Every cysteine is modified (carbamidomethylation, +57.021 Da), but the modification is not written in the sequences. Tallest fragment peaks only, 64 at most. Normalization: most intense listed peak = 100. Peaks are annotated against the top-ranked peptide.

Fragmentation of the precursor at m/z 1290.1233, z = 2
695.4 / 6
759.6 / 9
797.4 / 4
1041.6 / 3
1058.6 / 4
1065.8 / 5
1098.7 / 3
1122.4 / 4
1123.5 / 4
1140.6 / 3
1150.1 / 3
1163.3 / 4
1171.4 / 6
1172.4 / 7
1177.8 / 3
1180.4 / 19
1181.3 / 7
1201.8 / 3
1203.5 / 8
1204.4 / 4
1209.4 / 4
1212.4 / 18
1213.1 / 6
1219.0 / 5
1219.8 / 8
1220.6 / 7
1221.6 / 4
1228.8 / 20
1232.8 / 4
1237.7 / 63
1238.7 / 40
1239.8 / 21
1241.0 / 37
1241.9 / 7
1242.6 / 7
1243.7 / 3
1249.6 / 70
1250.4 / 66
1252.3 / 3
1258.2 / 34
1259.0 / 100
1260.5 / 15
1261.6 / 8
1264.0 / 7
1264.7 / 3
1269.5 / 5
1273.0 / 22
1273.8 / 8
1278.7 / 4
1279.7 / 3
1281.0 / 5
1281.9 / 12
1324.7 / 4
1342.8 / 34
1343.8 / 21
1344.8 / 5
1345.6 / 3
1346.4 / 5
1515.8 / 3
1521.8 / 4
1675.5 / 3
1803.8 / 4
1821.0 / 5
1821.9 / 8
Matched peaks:
759.6 → y7
797.4 → b9
1041.6 → y10-NH3
1058.6 → y10
1065.8 → b12
1203.5 → b26++
1219.8 → b14-H2O
1237.7 → b14
1238.7 → b14 iso1
1324.7 → y13-H2O
1342.8 → y13
1343.8 → y13 iso1
1521.8 → b17
1803.8 → b20-NH3
1821.0 → b20
Leading candidate: GSTGPAGIRGPNGDAGRP[+15.9949]GEP[+15.9949]GLM[+15.9949]GPR, probability 25% / GSTGPAGIRGPNGDAGRP[+15.9949]GEP[+15.9949]GLMGP[+15.9949]R, probability 10% / other, probability 65%

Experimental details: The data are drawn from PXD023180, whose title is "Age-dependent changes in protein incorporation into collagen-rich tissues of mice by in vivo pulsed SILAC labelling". The specimen is from Mus musculus. Conditions of this sample: treatment: pulsed SILAC heavy lysine diet. Cleavage enzyme: trypsin. Spectra were acquired by CID fragmentation. Low-resolution MS/MS; allow 0.5 m/z on fragment masses.